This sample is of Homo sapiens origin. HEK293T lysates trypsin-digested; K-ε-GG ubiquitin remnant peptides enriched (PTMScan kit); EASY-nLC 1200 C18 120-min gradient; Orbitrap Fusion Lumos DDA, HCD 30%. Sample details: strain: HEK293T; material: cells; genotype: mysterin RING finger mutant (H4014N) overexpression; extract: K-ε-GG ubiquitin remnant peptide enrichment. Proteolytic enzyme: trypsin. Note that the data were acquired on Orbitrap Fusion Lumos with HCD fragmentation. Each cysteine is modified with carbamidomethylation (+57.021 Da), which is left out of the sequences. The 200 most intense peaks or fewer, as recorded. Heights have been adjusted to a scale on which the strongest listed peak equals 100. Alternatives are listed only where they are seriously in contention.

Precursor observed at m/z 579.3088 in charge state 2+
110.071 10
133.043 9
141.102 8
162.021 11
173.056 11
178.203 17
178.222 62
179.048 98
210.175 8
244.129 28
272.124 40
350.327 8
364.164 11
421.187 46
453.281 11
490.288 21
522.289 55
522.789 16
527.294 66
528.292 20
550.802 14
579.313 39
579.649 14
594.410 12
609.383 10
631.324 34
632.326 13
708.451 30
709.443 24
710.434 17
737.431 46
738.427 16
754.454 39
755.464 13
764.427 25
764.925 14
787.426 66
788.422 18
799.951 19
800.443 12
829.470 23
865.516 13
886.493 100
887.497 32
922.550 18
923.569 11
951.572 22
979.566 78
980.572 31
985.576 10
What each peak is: imm C(cam) (133.043); b2+ (173.056); y1+ (179.048); a3+ (244.129); b3+ (272.124); y2+ (421.187); internal PLK(gg) (453.281); b8++ (490.288); b5+ (527.294); b5+ isotope (528.292); internal RPLK(gg) (609.383); y4+ (631.324); y4+ isotope (632.326); b7+ (737.431); y5+ (787.426); y5+ isotope (788.422); y6+ (886.493); y6+ isotope (887.497); a8+ (951.572); b8+ (979.566); b8+ isotope (980.572)
Match: DGVVRPLK(gg)C
Confidence: secure
Mods: a diglycine remnant of ubiquitin on K8 | Elemental formula: C48H84N16O15S | Monoisotopic mass: 1156.6023 Da | Explained intensity: 58% | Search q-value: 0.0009 | Species: Homo sapiens | Precursor neutral mass: 1156.603 Da | Peptide ends: one end was not made by the enzyme | Order not fixed by the main ion series: D1-G2, P6-L7